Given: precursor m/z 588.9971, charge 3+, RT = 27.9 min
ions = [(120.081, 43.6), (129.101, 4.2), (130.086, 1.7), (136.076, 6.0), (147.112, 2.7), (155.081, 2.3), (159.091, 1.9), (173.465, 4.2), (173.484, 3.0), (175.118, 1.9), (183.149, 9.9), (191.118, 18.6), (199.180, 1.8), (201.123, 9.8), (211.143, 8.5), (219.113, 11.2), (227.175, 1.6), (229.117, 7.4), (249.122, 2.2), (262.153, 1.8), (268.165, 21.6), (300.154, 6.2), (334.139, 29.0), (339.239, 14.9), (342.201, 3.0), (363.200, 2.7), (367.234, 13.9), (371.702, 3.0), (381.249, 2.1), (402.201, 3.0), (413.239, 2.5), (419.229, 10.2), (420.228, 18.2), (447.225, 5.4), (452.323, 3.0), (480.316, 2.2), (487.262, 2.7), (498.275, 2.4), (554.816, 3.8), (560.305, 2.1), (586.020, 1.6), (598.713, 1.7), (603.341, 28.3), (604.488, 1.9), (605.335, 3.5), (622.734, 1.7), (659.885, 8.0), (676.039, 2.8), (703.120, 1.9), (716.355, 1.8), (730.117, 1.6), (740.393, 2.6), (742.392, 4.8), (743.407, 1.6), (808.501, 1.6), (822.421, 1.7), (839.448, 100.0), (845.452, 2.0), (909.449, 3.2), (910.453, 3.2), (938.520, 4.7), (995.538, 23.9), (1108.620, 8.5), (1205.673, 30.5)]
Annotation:
* 175.12 = y1 +R
* 262.15 = y2 +S
* 363.20 = y3 +T
* 605.34 = y4 +K[GG]
* 742.39 = y5 +H
* 371.70 = y5++
* 839.45 = y6 +P
* 420.23 = y6++
* 938.52 = y7 +V
* 995.54 = y8 +G
* 498.28 = y8++
* 1108.62 = y9 +L
* 554.82 = y9++
* 1205.67 = y10 +P
* 603.34 = y10++
* 659.89 = y11++ +L
* 219.11 = b2 +FA
* 334.14 = b3 +D
* 447.23 = b4 +I
* 560.31 = b5 +L
* 822.42 = y6-NH3
* 743.41 = b13-H2O++
* 191.12 = a2
* 419.23 = a4
* 183.15 = internal LP-CO
* 199.18 = internal IL-CO
* 201.12 = internal DI-CO
* 211.14 = internal LP
* 227.18 = internal IL
* 229.12 = internal DI
* 268.17 = internal PLG
* 300.15 = internal ADI
* 342.20 = internal DIL
* 367.23 = internal PLGV
* 381.25 = internal LPLG
* 413.24 = internal ADIL
* 120.08 = imm F
ID: FADILPLGVPHK[GG]TSR (prob. 0.99)
PTMs: a diglycine remnant of ubiquitin on K12 | Error: +0.7 ppm | Share of listed intensity explained: 85% | Cleavages seen: 13 of 14 | From protein: Cytochrome P450 (Cyp2d22, Q9JKY7) | Position in protein: 369-383 | Taxon: Mus musculus | Precursor neutral mass: 1763.969 Da | Residues whose order the peaks leave open: F1-A2

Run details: The biological source of the sample is Mus musculus. Conditions of this sample: material: liver tissue; health: normal tissue. Peptides were produced with trypsin as the protease. Spectra from Orbitrap Fusion, fragmentation method HCD.